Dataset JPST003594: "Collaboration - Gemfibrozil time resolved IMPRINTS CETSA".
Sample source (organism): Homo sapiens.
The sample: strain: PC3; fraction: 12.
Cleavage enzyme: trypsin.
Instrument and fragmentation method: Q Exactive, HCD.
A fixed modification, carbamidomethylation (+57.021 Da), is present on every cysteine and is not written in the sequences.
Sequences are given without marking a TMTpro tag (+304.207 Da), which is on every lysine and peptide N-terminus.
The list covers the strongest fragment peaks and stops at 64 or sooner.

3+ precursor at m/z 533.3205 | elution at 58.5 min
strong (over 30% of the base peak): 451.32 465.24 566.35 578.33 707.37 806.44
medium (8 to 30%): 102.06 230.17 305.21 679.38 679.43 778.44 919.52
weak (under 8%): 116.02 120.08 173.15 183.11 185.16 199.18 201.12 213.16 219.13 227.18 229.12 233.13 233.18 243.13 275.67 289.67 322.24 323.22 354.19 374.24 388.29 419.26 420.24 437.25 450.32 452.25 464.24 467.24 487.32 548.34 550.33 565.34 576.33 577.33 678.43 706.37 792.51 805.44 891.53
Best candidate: CIEVLIDK
Conf.: 99%
PTMs: only the fixed ones | Monoisotopic mass: 1596.9406 Da | Mass error: -0.6 ppm | Backbone bonds with an ion: 7 of 7 | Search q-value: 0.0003 | From protein: Cullin-2 (CUL2, Q13617) | Residues: 721-728 | Observed mass: 1596.940 Da
Identified fragments: 451.32 -> y1; 566.35 -> y2; 679.43 -> y3; 792.51 -> y4; 465.24 -> b1; 578.33 -> b2; 707.37 -> b3; 806.44 -> b4; 919.52 -> b5; 548.34 -> y2-H2O; 437.25 -> a1; 550.33 -> a2; 679.38 -> a3; 778.44 -> a4; 891.53 -> a5; 185.16 -> VL-CO internal; 199.18 -> LI-CO internal; 201.12 -> EV-CO internal; 213.16 -> VL internal; 227.18 -> LI internal; 229.12 -> EV internal; 243.13 -> IE internal; 102.06 -> imm E; 305.21 -> tag ion